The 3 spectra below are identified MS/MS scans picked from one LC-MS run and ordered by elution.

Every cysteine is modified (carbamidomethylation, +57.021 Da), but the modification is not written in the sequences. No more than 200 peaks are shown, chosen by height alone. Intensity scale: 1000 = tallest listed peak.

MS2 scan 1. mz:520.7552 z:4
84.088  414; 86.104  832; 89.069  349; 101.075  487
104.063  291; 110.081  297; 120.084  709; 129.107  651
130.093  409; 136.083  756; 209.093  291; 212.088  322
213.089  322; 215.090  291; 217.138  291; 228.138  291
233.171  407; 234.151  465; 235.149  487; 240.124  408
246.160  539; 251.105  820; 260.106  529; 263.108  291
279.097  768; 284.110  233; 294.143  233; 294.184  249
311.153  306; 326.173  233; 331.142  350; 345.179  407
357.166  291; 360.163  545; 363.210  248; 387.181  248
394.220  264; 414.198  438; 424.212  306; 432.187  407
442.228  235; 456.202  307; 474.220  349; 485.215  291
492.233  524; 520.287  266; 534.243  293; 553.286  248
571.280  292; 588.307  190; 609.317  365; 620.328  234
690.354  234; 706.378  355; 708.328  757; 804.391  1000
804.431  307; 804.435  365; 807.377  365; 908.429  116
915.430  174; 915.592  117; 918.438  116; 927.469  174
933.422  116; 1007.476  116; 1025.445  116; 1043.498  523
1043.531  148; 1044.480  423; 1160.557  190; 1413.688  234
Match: MQATPLDYVQEPSKEESK
Confidence in the match: very strong, 99%
Mods: none
Chemical formula: C89H142N22O33S
Precursor error: +4.2 ppm
Cleavages seen: 9 of 17
Stretches of unproven order: M1-Q2, P5-Y8, V9-Q10, P12-S13, S17-K18
Fragment assignments:
234.15  y2
260.11  b2
326.17  PLD internal
331.14  b3
345.18  y3-H2O
387.18  KEE internal
432.19  b4
442.23  EPSK internal
474.22  y4-H2O
492.23  y4
588.31  PLDYV internal
620.33  y5
690.35  y6-NH3
804.39  y7
915.43  y8-H2O
933.42  y8
1043.50  y9-H2O
1044.48  y9-NH3
1160.56  y10

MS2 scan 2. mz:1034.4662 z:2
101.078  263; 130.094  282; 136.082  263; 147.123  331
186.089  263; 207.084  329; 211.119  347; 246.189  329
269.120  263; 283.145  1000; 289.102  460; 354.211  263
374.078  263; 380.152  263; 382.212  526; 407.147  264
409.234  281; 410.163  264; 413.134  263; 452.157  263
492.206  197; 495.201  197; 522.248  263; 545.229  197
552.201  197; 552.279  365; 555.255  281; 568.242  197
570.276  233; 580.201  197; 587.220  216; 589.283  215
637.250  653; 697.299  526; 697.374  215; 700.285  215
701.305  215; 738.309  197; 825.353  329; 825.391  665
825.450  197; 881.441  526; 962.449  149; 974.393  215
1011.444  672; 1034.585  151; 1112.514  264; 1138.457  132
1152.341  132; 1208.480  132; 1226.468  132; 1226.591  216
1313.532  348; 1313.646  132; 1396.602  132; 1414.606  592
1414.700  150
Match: GTNPGQVTSNTWGAGCAYVK
Confidence in the match: strong, 90%
Mods: only the fixed ones
Chemical formula: C88H134N26O30S
Precursor error: -14.6 ppm
Cleavages seen: 9 of 19
Stretches of unproven order: G1-Q6, G13-A17, V19-K20
Fragment assignments:
186.09  GAG internal
246.19  y2
269.12  NPG internal
283.15  PGQ internal
382.21  PGQV internal
409.23  y3
410.16  b5-NH3
452.16  GCAY internal
555.26  b6
825.39  y8
1011.44  y9
1112.51  y10
1226.59  y11
1313.65  y12
1396.60  y13-H2O
1414.61  y13

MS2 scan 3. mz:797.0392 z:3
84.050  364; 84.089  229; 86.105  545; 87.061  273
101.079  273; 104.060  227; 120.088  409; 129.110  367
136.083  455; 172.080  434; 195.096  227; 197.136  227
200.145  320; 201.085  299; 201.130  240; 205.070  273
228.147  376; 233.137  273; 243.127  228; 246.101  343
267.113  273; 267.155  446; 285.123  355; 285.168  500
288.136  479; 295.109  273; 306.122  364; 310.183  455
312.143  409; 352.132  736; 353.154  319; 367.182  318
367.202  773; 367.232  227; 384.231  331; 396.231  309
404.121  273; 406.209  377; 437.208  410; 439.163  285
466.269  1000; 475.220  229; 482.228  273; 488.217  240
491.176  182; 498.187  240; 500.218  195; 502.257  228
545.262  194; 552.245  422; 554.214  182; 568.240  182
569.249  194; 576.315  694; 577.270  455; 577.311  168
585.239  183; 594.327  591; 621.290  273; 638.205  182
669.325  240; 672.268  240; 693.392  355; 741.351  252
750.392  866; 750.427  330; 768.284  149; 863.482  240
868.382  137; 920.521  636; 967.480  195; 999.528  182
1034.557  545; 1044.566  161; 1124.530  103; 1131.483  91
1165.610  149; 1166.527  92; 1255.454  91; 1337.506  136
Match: FGM[Oxidation]ISSQTNNGAMNGIGVQVGYK
Confidence in the match: very strong, 99%
Mods: oxidation on M3
Chemical formula: C101H161N29O34S2
Precursor error: -10.2 ppm
Cleavages seen: 13 of 22
Stretches of unproven order: F1-M3, I4-S5, S6-T8, N9-A12, Y22-K23
Fragment assignments:
288.14  b3-CH4SO
310.18  y2
352.13  b3
367.20  y3
466.27  y4
552.25  b5
577.31  y5-NH3
594.33  y5
621.29  b6-H2O
693.39  y6
750.43  y7
863.48  y8
868.38  b8
920.52  y9
1034.56  y10
1165.61  y11

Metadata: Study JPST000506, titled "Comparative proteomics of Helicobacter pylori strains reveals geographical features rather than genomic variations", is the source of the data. The sample: organism: Helicobacter pylori. The protein sample was treated with trypsin for digestion.